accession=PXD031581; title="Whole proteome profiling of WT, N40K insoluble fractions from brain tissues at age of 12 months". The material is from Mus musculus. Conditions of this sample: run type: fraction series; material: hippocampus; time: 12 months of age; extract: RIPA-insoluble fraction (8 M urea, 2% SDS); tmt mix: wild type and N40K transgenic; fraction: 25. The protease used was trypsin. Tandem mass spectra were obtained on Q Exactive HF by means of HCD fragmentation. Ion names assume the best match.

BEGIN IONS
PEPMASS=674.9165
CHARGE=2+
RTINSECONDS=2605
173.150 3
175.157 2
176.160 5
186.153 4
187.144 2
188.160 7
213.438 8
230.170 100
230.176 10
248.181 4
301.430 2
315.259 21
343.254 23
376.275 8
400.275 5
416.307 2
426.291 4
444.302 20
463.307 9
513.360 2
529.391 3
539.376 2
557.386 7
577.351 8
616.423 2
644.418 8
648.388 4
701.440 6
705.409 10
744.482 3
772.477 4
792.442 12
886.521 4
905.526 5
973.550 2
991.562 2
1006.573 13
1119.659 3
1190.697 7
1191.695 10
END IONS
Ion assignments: 376.275 [y1]; 463.307 [y2]; 577.351 [y3]; 648.388 [y4]; 705.409 [y5]; 792.442 [y6]; 905.526 [y7]; 1006.573 [y8]; 343.254 [b1]; 444.302 [b2]; 557.386 [b3]; 644.418 [b4]; 701.440 [b5]; 772.477 [b6]; 886.521 [b7]; 973.550 [b8]; 426.291 [b2-18]; 539.376 [b3-18]; 315.259 [a1]; 416.307 [a2]; 529.391 [a3]; 616.423 [a4]; 744.482 [a6]; 230.170 [whole tag]
Best hit: (+229.16)-ITLSGANSK(+229.16)
Confidence in the match: 0.99
Modified residues: a TMT 6/10/11-plex tag on the N-terminus and a TMT 6/10/11-plex tag on K9 | Monoisotopic mass: 1347.8128 Da | Intensity explained: 79% | Backbone bonds with an ion: 8 of 8 | Protein: Zinc finger protein 800 (Znf800, Q0VEE6) | Location: 384-392 | Order taken from the database: none